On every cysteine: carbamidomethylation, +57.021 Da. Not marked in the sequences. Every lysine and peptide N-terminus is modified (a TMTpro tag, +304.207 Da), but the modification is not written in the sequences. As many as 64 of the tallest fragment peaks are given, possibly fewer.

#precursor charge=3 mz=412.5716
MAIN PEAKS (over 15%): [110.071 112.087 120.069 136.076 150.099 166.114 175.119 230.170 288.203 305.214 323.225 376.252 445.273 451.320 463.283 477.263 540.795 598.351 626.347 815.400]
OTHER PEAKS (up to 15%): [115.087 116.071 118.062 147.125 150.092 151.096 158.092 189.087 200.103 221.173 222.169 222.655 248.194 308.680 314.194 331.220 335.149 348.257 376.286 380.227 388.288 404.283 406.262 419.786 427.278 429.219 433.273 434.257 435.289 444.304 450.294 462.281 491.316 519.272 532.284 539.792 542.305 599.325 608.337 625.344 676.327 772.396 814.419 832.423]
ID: VSEGDRLR
Estimated confidence: near certain, 99%
Other possibilities: -
Calculated monoisotopic mass: 1234.6954 Da
Mass error: -2.0 ppm
Intensity explained: 30%
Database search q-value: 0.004
Protein: Myosin-10 (MYH10, P35580)
Organism: Homo sapiens
Measured neutral mass: 1234.693 Da
Residues whose order the peaks leave open: G4-D5
Identified fragments: 112.09 imm R-NH3 | 158.09 y1-NH3 | 175.12 y1 | 222.66 y3 2+ | 288.20 y2 | 305.21 intact tag | 308.68 y5 2+ | 376.29 a1 | 404.28 b1 | 427.28 y3-NH3 | 444.30 y3 | 491.32 b2 | 542.31 y4-NH3 | 599.33 y5-NH3 | 814.42 y7-H2O | 815.40 y7-NH3 | 832.42 y7

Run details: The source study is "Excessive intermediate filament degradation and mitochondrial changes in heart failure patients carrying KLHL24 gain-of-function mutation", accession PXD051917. The biological material was derived from Homo sapiens. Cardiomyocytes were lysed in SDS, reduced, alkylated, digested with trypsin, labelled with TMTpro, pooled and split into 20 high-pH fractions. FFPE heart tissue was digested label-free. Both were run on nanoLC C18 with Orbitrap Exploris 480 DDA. Protein cleavage by trypsin. The instrument was Orbitrap Exploris 480, and the fragmentation method was HCD.